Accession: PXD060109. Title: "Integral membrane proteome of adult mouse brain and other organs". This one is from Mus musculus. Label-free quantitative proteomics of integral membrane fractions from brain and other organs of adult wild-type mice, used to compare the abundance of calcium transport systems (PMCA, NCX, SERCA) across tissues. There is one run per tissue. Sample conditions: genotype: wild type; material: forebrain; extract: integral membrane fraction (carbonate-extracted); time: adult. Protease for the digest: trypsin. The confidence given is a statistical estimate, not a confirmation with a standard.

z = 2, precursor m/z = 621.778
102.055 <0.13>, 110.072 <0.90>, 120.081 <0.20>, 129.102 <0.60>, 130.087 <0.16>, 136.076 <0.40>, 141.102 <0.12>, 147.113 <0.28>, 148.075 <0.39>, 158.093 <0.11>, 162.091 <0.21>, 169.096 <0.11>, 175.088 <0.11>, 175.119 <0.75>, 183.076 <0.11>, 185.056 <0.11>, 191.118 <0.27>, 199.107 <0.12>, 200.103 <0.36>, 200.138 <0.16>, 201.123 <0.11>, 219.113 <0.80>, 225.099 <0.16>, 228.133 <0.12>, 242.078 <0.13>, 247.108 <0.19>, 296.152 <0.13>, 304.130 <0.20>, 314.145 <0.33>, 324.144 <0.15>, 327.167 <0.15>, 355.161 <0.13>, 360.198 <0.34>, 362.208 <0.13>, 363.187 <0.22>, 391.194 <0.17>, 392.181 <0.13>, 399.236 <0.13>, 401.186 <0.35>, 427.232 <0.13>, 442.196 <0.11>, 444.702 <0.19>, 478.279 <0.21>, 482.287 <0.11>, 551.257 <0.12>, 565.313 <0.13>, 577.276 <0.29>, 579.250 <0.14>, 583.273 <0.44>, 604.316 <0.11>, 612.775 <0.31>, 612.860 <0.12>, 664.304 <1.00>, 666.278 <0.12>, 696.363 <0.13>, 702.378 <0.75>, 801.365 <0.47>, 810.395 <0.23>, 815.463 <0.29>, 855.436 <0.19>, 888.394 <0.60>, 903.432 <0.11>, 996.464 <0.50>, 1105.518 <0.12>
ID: SN(-nh3)GLSHSWSER, 0.70
Measured neutral mass: 1241.541 Da
Matched peaks: 175.119: y1, 391.194: y3, 577.276: y4, 664.304: y5, 801.365: y6, 401.186: y6^2, 888.394: y7, 444.702: y7^2, 185.056: b2, 242.078: b3, 355.161: b4, 442.196: b5, 579.250: b6, 666.278: b7, 158.093: y1-NH3, 324.144: y5-NH3^2, 392.181: y6-H2O^2, 327.167: a4, 551.257: a6, 612.775: prec-H2O^2, 102.055: imm E, 110.072: imm H